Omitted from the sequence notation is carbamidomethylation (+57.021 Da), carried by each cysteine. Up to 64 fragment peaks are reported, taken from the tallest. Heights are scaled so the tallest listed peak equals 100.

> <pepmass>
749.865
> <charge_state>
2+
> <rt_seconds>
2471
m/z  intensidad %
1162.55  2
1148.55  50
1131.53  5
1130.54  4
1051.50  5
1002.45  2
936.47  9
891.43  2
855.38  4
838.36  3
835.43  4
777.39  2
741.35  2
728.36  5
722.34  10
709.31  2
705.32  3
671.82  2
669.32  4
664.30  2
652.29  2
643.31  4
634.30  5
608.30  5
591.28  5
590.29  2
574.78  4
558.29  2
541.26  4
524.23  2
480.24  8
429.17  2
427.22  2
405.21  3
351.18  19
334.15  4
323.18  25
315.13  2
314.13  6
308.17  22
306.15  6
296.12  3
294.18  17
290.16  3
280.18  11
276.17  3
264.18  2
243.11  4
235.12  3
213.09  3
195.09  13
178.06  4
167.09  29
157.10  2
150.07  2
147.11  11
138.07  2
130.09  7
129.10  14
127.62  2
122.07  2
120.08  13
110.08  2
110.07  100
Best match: [+43.0058]-LGHPDTLNQGEFK
P(correct): 85%
Formula: C65H99N19O22 | Calculated mass: 1497.7212 Da | Bond coverage: 11 of 12 | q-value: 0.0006
Explained peaks: 147.11 [y1], 294.18 [y2], 480.24 [y4], 608.30 [y5], 722.34 [y6], 835.43 [y7], 936.47 [y8], 1051.50 [y9], 1148.55 [y10], 574.78 [y10 2+], 643.31 [y11 2+], 671.82 [y12 2+], 157.10 [b1], 351.18 [b3], 664.30 [b6], 777.39 [b7], 891.43 [b8], 130.09 [y1-NH3], 276.17 [y2-H2O], 405.21 [y3-H2O], 590.29 [y5-H2O], 591.28 [y5-NH3], 705.32 [y6-NH3], 1130.54 [y10-H2O], 1131.53 [y10-NH3], 634.30 [y11-H2O 2+], 1002.45 [b9-NH3], 129.10 [a1], 323.18 [a3], 741.35 [precursor-NH3 2+], 167.09 [int GH-CO], 195.09 [int GH], 213.09 [int PD], 235.12 [int HP], 243.11 [int NQ], 296.12 [int PDT-H2O], 314.13 [int PDT], 315.13 [int QGE], 427.22 [int PDTL], 429.17 [int NQGE], 541.26 [int PDTLN], 669.32 [int PDTLNQ], 110.07 [H immonium], 120.08 [F immonium]

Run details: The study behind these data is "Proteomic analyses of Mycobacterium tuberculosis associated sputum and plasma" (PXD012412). Species listed for the study: Mycobacterium tuberculosis and Homo sapiens. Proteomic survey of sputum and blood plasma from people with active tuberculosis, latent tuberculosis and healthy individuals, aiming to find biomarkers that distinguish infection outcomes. Sample conditions: extract: FASP tryptic digest. The peptides result from digestion with trypsin. Acquired on Q Exactive with HCD.